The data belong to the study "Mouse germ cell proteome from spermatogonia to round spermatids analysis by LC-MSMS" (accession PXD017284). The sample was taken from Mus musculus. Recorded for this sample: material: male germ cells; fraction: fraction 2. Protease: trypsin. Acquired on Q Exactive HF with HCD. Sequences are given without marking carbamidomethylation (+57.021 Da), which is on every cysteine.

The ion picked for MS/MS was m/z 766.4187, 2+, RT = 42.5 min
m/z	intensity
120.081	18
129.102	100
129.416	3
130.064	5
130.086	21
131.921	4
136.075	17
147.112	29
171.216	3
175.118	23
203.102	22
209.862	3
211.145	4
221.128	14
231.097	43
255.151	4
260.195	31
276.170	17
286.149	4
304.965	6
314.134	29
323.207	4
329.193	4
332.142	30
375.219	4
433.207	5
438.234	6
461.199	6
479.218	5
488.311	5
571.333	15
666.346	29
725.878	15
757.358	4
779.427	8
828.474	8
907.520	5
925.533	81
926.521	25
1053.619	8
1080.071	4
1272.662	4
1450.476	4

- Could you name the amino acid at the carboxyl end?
  Lysine, symbol K.

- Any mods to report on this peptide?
  No, nothing to report.

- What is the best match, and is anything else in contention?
  TETFKPPKDIDLK (99%)

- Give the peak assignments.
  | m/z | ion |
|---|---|
| 120.081 | imm F |
| 129.102 | y1-H2O |
| 130.086 | y1-NH3 |
| 147.112 | y1 |
| 203.102 | a2 |
| 231.097 | b2 |
| 260.195 | y2 |
| 276.170 | FK internal |
| 314.134 | b3-H2O |
| 323.207 | KPP internal |
| 332.142 | b3 |
| 375.219 | y3 |
| 438.234 | PPKD internal |
| 461.199 | b4-H2O |
| 479.218 | b4 |
| 488.311 | y4 |
| 666.346 | PPKDID internal |
| 828.474 | y7 |
| 907.520 | y8-H2O |
| 925.533 | y8 |
| 1053.619 | y9 |
| 1272.662 | b11 |

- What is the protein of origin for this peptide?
  U3 small nucleolar RNA-associated protein 25 homolog (Utp25, Q8BTT6), residues 249 to 261.

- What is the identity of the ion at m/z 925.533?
  m/z 925.533: y8, the last 8 residues (PPKDIDLK), charge 1+.

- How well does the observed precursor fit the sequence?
  m/z (calc) = 766.4220; error = -4.2 ppm.

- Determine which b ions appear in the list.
  b2, b3, b4 and b11.